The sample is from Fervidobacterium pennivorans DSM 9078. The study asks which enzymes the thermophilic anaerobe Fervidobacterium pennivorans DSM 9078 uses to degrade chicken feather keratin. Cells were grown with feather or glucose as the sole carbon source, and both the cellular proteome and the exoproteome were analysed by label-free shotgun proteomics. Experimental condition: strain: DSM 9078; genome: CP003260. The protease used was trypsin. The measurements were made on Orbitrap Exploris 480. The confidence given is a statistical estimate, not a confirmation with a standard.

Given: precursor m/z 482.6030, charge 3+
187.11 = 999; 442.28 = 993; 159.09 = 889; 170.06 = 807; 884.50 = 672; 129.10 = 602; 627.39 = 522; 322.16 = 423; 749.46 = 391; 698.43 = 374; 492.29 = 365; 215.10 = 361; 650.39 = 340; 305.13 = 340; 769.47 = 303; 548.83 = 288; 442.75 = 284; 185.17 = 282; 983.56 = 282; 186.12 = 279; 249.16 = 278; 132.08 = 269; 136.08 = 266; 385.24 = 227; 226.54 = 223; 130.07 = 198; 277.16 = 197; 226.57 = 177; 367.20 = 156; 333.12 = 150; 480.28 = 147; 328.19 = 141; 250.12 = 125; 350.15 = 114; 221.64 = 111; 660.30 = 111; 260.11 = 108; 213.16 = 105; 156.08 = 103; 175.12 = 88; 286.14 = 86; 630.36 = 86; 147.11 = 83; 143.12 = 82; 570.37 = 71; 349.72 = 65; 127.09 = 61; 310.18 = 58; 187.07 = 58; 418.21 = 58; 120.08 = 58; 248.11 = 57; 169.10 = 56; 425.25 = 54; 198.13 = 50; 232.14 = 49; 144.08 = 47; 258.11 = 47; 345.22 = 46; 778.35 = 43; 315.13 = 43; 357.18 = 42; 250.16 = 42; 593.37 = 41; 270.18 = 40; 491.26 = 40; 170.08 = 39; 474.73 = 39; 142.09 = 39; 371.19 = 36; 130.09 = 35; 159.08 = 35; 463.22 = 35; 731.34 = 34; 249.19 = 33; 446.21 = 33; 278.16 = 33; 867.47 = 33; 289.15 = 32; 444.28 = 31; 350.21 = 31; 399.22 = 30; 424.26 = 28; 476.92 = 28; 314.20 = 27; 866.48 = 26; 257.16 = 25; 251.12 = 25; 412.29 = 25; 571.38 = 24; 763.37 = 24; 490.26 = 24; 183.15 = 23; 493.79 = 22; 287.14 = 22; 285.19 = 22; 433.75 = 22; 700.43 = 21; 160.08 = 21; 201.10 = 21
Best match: WYLVDAAGKPLGR [0.99]
Mods: none; Elemental formula: C68H104N18O17; Monoisotopic mass: 1444.7827 Da; Intensity explained: 51%; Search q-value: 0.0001; From protein: Large ribosomal subunit protein uL13 (rplM, H9U9R4); Residues the ladder does not order: none
Assigned peaks:
136.08 → Imm-Y
159.08 → internal-DA-28
159.09 → Imm-W
175.12 → y1
185.17 → internal-LV-28
186.12 → internal-GK
187.07 → internal-DA
213.16 → internal-LV
221.64 → y4^2+
232.14 → y2
257.16 → internal-AGK
258.11 → internal-DAA
286.14 → internal-VDA
314.20 → y6^2+
315.13 → internal-DAAG
322.16 → a2
328.19 → internal-LVD
345.22 → y3
349.72 → y7^2+
350.15 → b2
357.18 → internal-VDAA
385.24 → y8^2+
399.22 → internal-LVDA
425.25 → y4-17
433.75 → y9-18^2+
442.28 → y4
442.75 → y9^2+
476.92 → prec-17^3+
492.29 → y10^2+
548.83 → y11^2+
570.37 → y5
627.39 → y6
630.36 → y12^2+
698.43 → y7
769.47 → y8
866.48 → y9-18
867.47 → y9-17
884.50 → y9
983.56 → y10
Another precursor seems to contribute: DVVGIIGYK (2+, m/z 482.28): y1 147.11, b2 215.10, y2 310.18, y3 367.20, y4 480.28, y5 593.37, y6 650.39, y7 749.46